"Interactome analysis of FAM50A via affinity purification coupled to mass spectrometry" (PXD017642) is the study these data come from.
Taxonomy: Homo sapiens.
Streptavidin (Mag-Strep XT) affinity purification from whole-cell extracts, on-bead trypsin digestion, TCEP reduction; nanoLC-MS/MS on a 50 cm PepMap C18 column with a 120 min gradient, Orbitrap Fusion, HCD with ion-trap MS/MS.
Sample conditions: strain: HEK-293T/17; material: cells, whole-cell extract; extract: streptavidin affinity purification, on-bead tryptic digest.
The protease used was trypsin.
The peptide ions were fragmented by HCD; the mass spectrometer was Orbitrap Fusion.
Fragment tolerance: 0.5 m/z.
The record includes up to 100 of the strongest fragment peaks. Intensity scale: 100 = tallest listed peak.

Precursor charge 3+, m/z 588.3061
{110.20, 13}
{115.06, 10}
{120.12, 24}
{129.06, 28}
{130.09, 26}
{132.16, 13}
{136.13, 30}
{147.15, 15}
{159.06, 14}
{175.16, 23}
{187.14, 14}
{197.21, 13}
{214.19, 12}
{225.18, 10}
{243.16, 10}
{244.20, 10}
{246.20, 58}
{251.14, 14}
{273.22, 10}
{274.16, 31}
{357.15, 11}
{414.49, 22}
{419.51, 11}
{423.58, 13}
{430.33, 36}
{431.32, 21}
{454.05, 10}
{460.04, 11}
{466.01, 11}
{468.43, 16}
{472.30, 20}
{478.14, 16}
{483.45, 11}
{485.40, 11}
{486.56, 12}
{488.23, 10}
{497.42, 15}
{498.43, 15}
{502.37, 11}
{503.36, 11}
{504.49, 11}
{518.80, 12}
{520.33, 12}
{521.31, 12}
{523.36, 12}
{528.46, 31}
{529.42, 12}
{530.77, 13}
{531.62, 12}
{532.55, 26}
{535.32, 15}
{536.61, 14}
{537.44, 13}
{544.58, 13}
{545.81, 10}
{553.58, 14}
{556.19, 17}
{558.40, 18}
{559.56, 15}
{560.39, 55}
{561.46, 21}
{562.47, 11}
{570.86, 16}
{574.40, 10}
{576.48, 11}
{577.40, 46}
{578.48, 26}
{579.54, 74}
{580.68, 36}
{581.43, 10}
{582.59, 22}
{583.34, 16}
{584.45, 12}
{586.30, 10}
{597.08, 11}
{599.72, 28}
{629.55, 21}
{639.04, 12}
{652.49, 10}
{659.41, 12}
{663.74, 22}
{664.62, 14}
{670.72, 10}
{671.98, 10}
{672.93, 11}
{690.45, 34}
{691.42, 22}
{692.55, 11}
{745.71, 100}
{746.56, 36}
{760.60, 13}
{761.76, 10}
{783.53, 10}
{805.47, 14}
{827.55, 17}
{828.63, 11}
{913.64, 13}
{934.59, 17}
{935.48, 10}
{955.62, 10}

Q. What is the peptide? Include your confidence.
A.
1. SWYEKNKHIFPASR, high, 99%

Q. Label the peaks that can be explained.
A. imm H (110.20) | imm F (120.12) | imm Y (136.13) | imm W (159.06) | y1+ (175.16) | a2+ (246.20) | b2+ (274.16) | y7++ (414.49) | y4+ (430.33) | b8-H2O++ (528.46) | y9++ (535.32) | y5+ (577.40) | y6+ (690.45) | y12++ (745.71) | y7+ (827.55) | y7+ 13C (828.63) | y8+ (955.62)

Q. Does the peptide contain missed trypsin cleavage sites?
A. Yes; the enzyme missed 2, after K5 and K7.

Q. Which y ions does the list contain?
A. y1, y4, y5, y6, y7, y8, y9 and y12.

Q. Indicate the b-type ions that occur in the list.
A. b2.

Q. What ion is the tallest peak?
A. The ion observed at m/z 745.71 is y12++. It represents the last 12 residues (YEKNKHIFPASR), charge 2+.